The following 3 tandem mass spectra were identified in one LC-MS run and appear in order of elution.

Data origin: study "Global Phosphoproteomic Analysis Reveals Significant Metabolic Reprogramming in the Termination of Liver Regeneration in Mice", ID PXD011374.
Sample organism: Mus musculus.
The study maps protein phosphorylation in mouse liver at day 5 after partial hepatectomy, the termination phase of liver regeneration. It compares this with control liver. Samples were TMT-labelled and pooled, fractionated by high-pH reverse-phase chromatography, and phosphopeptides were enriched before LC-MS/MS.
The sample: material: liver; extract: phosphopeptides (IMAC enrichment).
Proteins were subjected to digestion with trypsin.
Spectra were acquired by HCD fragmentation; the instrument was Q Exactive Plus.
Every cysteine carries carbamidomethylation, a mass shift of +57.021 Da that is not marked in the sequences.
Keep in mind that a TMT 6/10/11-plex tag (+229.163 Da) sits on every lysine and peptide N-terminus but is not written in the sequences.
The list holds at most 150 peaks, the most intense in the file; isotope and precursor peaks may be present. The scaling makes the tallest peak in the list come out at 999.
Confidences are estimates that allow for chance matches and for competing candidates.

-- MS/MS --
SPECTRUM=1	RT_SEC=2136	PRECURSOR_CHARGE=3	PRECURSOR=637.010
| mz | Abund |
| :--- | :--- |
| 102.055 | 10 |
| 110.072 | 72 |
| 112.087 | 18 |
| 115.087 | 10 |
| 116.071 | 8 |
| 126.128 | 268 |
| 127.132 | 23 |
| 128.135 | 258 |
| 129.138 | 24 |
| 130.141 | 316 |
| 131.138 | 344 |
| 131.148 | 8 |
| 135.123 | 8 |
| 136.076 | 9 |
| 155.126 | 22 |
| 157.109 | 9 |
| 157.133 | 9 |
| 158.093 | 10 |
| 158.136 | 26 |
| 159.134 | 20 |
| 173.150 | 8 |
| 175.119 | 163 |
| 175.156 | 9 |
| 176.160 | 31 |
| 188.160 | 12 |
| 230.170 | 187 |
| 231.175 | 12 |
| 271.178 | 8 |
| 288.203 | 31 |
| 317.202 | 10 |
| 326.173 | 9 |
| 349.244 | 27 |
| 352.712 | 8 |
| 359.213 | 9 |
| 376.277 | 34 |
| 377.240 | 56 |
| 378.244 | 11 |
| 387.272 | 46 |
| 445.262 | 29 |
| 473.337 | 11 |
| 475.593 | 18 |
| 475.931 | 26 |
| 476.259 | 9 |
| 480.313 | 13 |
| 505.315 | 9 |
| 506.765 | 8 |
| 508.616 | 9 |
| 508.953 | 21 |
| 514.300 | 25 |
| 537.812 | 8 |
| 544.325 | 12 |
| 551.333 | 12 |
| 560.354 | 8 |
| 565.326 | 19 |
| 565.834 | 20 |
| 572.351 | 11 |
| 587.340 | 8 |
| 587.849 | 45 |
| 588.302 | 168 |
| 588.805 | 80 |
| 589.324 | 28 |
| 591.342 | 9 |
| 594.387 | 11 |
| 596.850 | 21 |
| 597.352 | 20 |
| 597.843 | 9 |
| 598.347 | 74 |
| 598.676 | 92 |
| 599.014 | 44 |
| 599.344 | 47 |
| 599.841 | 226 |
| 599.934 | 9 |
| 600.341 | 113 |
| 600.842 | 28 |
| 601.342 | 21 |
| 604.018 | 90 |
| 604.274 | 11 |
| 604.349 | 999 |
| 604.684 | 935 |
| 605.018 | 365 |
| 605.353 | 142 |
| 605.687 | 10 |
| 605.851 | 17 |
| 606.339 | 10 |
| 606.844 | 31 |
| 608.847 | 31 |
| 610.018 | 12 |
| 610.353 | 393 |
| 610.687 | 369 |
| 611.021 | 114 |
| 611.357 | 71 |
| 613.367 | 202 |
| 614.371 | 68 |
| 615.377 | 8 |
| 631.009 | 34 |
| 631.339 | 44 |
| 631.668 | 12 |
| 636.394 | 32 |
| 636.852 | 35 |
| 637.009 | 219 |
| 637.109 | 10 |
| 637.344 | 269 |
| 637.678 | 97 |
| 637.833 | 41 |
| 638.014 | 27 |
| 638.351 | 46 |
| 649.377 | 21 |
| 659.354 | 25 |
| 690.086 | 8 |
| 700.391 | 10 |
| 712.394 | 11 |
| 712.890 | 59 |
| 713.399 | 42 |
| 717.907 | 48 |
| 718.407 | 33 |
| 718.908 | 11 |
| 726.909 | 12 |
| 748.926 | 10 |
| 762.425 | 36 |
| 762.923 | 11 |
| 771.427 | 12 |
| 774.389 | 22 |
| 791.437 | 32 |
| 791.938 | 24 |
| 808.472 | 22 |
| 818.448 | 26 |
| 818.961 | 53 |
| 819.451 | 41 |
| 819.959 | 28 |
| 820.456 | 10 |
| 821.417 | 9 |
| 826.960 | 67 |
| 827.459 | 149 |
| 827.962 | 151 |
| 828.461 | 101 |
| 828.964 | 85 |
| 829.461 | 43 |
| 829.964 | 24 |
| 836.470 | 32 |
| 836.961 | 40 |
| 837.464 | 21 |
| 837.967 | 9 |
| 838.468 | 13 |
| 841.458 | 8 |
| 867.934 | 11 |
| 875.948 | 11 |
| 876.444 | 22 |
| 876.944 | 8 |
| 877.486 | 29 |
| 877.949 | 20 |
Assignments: imm. E = 102.06; imm. H = 110.07; imm. R-NH3 = 112.09; reporter ion = 126.13; reporter ion = 127.13; reporter ion = 128.14; reporter ion = 129.14; reporter ion = 130.14; reporter ion = 131.14; reporter ion = 131.15; y1-H2O = 157.11; y1-NH3 = 158.09; y1 = 175.12; whole tag = 230.17; whole tag M+1 = 231.18; y2-NH3 = 271.18; y2 = 288.20; PEV internal = 326.17; a1 = 349.24; b1 = 377.24; b1 M+1 = 378.24; y3 = 387.27; b2 = 514.30; b6 2+ = 565.33; b7-H3PO4 2+ = 599.84; b7-H3PO4 2+ M+1 = 600.34; b7-H3PO4 2+ M+2 = 600.84; b7-H3PO4 2+ M+3 = 601.34; p-H3PO4 3+ = 604.35; p-H3PO4 3+ M+1 = 604.68; p-H3PO4 3+ M+2 = 605.02; p-H3PO4 3+ M+3 = 605.35; y5 = 613.37; y5 M+1 = 614.37; y5 M+2 = 615.38; p-H2O 3+ = 631.01; p-NH3 3+ = 631.34; p 3+ = 637.01; p 3+ M+1 = 637.34; p 3+ M+2 = 637.68; p 3+ M+3 = 638.01; y10-H3PO4 2+ = 649.38; b9-H3PO4 2+ = 712.89; y11-H3PO4 2+ = 717.91; y11-H3PO4 2+ M+1 = 718.41; y11-H3PO4 2+ M+2 = 718.91; b10-H3PO4 2+ = 762.43; b10-H3PO4 2+ M+1 = 762.92; b11-H3PO4 2+ = 818.96
Best hit: FHSGNKS[Phospho]PEVLR (confidence 0.95)
Monoisotopic mass: 1908.0024 Da
Protein's organism: Mus musculus

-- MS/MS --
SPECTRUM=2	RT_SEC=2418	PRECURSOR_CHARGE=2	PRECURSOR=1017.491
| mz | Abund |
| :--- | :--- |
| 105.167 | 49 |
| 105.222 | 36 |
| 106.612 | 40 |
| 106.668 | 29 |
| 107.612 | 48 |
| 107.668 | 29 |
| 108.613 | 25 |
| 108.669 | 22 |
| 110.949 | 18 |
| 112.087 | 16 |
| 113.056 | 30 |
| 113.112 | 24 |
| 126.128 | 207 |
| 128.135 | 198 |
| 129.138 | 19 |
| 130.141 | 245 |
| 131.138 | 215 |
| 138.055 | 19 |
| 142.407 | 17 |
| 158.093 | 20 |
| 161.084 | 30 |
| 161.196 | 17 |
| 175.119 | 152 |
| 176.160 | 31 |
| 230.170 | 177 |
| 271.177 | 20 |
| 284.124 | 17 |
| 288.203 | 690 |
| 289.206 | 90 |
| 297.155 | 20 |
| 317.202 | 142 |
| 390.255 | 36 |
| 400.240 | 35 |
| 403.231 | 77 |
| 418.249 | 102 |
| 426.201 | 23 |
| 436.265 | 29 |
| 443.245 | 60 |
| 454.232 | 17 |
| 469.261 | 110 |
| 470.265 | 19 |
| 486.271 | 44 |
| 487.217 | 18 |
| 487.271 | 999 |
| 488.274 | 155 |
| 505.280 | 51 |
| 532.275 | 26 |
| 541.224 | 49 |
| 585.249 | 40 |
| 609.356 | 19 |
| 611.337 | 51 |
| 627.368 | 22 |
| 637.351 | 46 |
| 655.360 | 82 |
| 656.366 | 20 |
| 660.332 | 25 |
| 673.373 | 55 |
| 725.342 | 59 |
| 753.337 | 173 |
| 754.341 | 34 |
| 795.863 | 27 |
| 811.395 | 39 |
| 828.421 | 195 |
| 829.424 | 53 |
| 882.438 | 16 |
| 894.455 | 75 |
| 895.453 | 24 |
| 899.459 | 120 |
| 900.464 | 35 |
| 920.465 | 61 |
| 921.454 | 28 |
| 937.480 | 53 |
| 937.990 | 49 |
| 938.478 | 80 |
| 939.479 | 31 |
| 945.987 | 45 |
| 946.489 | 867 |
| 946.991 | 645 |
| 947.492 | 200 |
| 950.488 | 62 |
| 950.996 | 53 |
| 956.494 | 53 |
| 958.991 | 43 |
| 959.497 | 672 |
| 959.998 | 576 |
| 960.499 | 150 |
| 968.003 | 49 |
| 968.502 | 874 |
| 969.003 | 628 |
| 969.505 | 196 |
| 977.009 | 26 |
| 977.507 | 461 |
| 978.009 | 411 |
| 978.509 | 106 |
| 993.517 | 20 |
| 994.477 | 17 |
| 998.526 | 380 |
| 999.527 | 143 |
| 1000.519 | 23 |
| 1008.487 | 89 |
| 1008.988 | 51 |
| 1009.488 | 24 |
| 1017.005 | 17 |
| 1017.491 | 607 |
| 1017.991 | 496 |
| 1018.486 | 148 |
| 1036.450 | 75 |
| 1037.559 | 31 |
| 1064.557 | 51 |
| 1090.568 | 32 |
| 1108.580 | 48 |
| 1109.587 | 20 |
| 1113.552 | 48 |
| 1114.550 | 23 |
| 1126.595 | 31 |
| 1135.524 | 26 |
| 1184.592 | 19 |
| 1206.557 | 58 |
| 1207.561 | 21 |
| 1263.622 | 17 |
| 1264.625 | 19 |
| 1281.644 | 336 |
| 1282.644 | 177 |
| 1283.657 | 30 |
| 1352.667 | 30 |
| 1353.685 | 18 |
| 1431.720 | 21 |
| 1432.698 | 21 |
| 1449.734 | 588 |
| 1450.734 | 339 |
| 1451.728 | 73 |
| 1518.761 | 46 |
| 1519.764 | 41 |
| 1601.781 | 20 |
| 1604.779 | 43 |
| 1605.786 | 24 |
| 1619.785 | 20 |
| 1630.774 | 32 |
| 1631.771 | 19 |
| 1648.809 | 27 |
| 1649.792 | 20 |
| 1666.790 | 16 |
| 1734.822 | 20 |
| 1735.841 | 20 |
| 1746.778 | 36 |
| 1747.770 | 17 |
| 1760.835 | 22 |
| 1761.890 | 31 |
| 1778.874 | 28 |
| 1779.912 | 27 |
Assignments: imm. R-NH3 = 112.09; reporter ion = 126.13; reporter ion = 128.14; reporter ion = 129.14; reporter ion = 130.14; reporter ion = 131.14; y1-NH3 = 158.09; y1 = 175.12; whole tag = 230.17; y2-NH3 = 271.18; PAD internal = 284.12; y2 = 288.20; y2 M+1 = 289.21; PAQ internal = 297.16; b1 = 317.20; a2 = 390.26; b2-H2O = 400.24; y3 = 403.23; b2 = 418.25; PAQE internal = 426.20; PADVA internal = 454.23; b3-H3PO4 = 487.27; b3-H3PO4 M+1 = 488.27; y4 = 532.28; PAQED internal = 541.22; b3 = 585.25; b5-H3PO4 = 655.36; b5-H3PO4 M+1 = 656.37; y5 = 660.33; a5 = 725.34; b5 = 753.34; b5 M+1 = 754.34; y7-NH3 = 811.40; y7 = 828.42; y7 M+1 = 829.42; y8-NH3 = 882.44; y8 = 899.46; y8 M+1 = 900.46; b8-H3PO4 = 938.48; b8-H3PO4 M+1 = 939.48; p-H3PO4 2+ = 968.50; p-H3PO4 2+ M+1 = 969.00; p-H3PO4 2+ M+2 = 969.51; y9 = 998.53; y9 M+1 = 999.53; p-H2O 2+ = 1008.49; p-H2O 2+ M+1 = 1008.99; p-H2O 2+ M+2 = 1009.49; p 2+ = 1017.49; p 2+ M+1 = 1017.99; p 2+ M+2 = 1018.49; b8 = 1036.45; b10-H3PO4 = 1108.58; b10-H3PO4 M+1 = 1109.59; y10 = 1113.55; y10 M+1 = 1114.55; b9 = 1135.52; y11 = 1184.59; b10 = 1206.56; b10 M+1 = 1207.56; y12-H2O = 1263.62; y12-NH3 = 1264.63; y12 = 1281.64; y12 M+1 = 1282.64; y12 M+2 = 1283.66; y14-H2O = 1431.72; y14-NH3 = 1432.70; y14 = 1449.73; y14 M+1 = 1450.73; y14 M+2 = 1451.73; y15-H3PO4 = 1518.76; y15-H3PO4 M+1 = 1519.76; b15-H3PO4 = 1648.81; b15 = 1746.78; b15 M+1 = 1747.77; b16-H3PO4 = 1761.89
Best hit: STS[Phospho]PAPADVAPAQEDLR (confidence 0.99)
Monoisotopic mass: 2032.9670 Da
Protein's organism: Mus musculus

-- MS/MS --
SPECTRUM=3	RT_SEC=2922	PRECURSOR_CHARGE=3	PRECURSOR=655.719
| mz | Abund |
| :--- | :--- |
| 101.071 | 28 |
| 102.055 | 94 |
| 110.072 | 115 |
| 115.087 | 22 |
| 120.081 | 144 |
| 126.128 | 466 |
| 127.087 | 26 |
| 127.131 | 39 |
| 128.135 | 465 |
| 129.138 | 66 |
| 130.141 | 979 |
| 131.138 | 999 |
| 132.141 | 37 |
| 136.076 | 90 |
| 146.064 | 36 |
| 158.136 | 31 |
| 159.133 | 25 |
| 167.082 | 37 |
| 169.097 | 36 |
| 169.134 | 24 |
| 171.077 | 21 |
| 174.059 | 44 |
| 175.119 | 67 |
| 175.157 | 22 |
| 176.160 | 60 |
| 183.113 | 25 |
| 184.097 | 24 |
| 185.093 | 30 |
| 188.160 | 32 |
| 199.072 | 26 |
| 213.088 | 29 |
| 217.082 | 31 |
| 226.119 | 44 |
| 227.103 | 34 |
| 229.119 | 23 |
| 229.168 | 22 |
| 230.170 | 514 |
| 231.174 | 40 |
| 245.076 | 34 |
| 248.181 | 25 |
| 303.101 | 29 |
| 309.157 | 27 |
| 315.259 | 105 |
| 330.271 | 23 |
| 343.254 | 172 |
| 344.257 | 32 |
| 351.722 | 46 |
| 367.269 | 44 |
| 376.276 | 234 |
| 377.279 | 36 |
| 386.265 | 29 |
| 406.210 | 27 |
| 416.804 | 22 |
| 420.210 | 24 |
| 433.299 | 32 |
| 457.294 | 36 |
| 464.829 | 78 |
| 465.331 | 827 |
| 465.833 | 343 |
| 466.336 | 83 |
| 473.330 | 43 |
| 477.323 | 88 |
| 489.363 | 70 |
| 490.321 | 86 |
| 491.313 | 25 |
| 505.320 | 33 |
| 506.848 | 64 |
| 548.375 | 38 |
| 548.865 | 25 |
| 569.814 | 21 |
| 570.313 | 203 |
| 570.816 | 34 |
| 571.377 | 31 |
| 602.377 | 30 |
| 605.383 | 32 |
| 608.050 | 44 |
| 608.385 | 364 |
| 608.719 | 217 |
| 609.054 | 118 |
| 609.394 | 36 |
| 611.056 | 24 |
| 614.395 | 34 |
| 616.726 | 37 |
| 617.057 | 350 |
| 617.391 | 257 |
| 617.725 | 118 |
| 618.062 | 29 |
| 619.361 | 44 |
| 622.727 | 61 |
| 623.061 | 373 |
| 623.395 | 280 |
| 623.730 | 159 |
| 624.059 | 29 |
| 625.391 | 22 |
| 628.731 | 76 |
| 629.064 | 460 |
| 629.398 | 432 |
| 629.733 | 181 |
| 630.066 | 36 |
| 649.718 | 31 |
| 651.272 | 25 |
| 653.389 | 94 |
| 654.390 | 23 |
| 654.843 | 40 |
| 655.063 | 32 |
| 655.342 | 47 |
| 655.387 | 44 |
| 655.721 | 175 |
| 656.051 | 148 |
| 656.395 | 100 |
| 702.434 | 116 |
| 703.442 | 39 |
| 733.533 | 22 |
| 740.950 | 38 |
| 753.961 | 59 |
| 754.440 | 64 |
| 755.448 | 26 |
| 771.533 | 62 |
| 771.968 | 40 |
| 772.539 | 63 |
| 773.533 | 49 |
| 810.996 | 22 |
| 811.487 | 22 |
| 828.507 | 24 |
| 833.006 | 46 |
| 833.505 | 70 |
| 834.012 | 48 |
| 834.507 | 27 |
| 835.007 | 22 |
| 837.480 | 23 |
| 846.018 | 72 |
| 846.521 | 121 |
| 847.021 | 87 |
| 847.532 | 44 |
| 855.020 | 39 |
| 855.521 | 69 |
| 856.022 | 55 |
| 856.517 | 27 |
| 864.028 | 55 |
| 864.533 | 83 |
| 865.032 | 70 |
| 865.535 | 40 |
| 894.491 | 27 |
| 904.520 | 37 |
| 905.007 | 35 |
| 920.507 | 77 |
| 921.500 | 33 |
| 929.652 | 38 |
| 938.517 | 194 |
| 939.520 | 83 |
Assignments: imm. F = 120.08; reporter ion = 126.13; reporter ion = 127.13; reporter ion = 128.14; reporter ion = 129.14; reporter ion = 130.14; reporter ion = 131.14; reporter ion M+1 = 132.14; imm. Y = 136.08; whole tag = 230.17; whole tag M+1 = 231.17; a1 = 315.26; b1 = 343.25; b1 M+1 = 344.26; y2 2+ = 367.27; y1 = 376.28; y1 M+1 = 377.28; y3 2+ = 416.80; y4 2+ = 465.33; y4 2+ M+1 = 465.83; y4 2+ M+2 = 466.34; b2 = 490.32; y5-H3PO4 2+ = 506.85; p-H3PO4 3+ = 623.06; p-H3PO4 3+ M+1 = 623.40; p-H3PO4 3+ M+2 = 623.73; p-H3PO4 3+ M+3 = 624.06; a3 = 625.39; p-H2O 3+ = 649.72; b3 = 653.39; b3 M+1 = 654.39; p 3+ = 655.72; p 3+ M+1 = 656.05; y2 = 733.53; b4 = 754.44; b4 M+1 = 755.45; b5-H2O = 837.48; y4 = 929.65; b6-H3PO4 = 938.52; b6-H3PO4 M+1 = 939.52
Best hit: IFYTTT[Phospho]PVKK (confidence 0.90) / IFYTT[Phospho]TPVKK (confidence 0.05)
Positional isomers that this scan does not fully resolve.
Monoisotopic mass: 1964.1356 Da
Protein's organism: Mus musculus